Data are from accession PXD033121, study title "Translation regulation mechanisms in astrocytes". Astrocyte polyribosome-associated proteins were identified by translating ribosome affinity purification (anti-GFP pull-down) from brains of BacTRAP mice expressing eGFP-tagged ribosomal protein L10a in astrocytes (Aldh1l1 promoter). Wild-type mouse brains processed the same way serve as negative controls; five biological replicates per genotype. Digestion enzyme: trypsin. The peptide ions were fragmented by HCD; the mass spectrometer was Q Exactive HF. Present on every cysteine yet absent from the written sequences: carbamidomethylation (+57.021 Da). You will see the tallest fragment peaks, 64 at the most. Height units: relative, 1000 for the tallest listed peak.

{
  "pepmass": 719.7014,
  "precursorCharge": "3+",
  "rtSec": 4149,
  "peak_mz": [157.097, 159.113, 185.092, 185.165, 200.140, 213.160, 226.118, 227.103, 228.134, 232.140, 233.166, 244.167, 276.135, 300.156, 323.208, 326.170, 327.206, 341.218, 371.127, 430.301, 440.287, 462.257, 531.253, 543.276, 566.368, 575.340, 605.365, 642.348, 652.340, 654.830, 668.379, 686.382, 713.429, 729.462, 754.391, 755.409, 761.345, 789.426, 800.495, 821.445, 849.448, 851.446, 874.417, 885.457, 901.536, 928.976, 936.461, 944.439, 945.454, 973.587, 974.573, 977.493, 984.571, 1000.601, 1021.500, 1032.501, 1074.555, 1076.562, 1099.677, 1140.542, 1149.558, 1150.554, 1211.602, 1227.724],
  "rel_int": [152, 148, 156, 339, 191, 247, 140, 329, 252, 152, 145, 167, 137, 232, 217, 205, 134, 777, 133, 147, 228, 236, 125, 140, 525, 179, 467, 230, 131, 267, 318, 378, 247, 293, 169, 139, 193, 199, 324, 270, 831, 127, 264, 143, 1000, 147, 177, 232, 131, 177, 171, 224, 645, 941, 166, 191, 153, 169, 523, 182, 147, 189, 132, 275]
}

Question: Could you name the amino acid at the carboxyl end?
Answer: Lysine, i.e. K.

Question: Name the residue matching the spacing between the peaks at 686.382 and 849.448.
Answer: Measured gap 163.066 versus residue mass 163.063: a match to tyrosine (Y).

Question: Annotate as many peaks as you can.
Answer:
| m/z | ion |
|---|---|
| 462.257 | y4 |
| 575.340 | y5 +I |
| 789.426 | y7 +DV |
| 936.461 | y8 +M(+15.99) |
| 1140.542 | y10 +GF |
| 1211.602 | y11 +A |
| 654.830 | y12(2+) +P |
| 686.382 | b6 |
| 849.448 | b7 +Y |
| 1074.555 | b10 +PAG |
| 1076.562 | y10-CH4SO |
| 668.379 | b6-H2O |
| 821.445 | a7 |

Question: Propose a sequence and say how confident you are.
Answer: VRTDITYPAGFM(+15.99)DVISIDK
Chance of being right: 99%
Probable co-eluting peptide: IVQVVTAEAVAVLK [z=2] - b2 213.160, b3 341.218, y4 430.301, b4 440.287, y9 901.536, y10 1000.601, y11 1099.677, y12 1227.724